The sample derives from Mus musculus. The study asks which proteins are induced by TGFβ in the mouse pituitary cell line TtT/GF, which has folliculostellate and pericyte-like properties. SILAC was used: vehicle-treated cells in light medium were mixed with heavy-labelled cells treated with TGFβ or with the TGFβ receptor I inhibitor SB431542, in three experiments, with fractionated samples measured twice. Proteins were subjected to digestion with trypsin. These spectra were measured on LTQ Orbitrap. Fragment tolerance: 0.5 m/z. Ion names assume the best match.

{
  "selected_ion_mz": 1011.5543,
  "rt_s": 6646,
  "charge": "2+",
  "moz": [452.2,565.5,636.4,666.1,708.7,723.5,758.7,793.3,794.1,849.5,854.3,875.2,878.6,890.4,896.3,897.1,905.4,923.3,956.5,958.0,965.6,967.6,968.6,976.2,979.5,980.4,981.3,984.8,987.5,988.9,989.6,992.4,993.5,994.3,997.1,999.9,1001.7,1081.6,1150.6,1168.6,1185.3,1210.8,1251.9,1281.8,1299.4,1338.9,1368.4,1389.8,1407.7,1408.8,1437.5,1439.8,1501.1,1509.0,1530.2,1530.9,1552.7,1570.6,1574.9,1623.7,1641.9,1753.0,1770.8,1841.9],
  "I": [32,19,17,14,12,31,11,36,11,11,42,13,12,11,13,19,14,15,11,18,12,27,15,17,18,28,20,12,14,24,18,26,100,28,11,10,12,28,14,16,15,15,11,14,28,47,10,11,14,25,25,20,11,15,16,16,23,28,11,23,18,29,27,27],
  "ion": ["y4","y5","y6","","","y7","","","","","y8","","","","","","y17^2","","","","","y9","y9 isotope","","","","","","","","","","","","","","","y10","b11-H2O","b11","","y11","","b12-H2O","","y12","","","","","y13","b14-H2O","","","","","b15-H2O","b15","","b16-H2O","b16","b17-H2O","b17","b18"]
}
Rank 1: VLTVTAVQENLMSALAEAR[Label:13C(6)] (0.99)
Formula: C80[13C]6H150N24O29S | Precursor mass error: +0.9 ppm | Matched intensity: 43% | Bonds covered: 14 of 18 | Species: Mus musculus | Precursor neutral mass: 2021.094 Da | Stretches of unproven order: V1-L2, T3-A6